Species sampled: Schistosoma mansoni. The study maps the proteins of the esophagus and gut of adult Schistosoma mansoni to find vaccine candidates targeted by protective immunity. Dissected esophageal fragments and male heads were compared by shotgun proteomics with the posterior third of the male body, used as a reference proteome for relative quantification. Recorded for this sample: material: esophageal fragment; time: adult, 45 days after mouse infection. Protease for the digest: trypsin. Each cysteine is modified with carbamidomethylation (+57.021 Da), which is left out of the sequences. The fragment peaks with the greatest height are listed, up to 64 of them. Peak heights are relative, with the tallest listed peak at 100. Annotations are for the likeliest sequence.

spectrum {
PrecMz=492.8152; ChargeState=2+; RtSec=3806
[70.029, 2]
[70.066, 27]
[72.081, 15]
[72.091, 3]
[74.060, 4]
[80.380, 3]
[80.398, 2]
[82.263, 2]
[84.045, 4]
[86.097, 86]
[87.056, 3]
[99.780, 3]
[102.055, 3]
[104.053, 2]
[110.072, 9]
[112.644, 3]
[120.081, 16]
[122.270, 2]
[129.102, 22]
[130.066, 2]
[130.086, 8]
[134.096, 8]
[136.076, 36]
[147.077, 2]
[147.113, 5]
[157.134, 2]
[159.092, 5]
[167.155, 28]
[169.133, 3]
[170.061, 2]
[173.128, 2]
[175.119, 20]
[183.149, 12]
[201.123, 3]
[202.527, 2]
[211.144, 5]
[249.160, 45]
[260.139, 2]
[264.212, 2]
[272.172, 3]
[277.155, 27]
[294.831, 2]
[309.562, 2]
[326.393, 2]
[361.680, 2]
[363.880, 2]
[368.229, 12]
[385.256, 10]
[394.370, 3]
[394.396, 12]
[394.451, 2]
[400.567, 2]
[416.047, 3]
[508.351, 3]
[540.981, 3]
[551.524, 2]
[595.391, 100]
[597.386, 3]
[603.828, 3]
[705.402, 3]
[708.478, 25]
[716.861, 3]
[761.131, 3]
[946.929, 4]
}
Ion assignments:
y1	175.119
y3	385.256
y5	595.391
y6	708.478
b2	277.155
y3-NH3	368.229
a2	249.160
int LP-CO	183.149
int LP	211.144
imm(P)	70.066
imm(L/I)	86.097
imm(Y)	136.076
Call: YLLPLPIR, 85%
Mods: none
Mass error: -1.0 ppm
Share of listed intensity explained: 63%
Precursor neutral mass: 983.616 Da